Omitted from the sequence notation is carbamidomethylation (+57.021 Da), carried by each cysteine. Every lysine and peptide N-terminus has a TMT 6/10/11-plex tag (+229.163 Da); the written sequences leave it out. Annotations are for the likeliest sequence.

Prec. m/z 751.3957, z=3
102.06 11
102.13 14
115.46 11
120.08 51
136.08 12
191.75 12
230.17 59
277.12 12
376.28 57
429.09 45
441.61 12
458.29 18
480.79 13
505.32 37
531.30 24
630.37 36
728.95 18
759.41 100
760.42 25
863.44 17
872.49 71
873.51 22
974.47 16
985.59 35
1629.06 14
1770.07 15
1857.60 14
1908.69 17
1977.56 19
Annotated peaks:
- 120.08: imm. F
- 230.17: cleaved tag
- 277.12: internal-FE
- 376.28: y1
- 505.32: y2
- 531.30: b3
- 630.37: b4
- 759.41: b5
- 863.44: y5
- 872.49: b6
- 974.47: y6-NH3
- 985.59: b7
Proposed peptide: DSVVEILFEQDNEEK
Confidence: 99%
Modifications: only the fixed ones | Monoisotopic mass: 2251.1626 Da | Precursor error: +1.2 ppm | Bonds covered: 8 of 14 | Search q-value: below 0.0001

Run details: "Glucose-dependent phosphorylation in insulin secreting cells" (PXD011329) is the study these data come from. Sampled organism(s): Rattus norvegicus. Conditions of this sample: strain: INS-1E; material: cell lysate; medium: Krebs-Ringer bicarbonate HEPES buffer; multiplexed conditions: high glucose 16.7 mM and low glucose 2.5 mM at 5, 30 and 60 min. The proteins had been digested by trypsin. The mass spectrometer was LTQ Orbitrap Elite.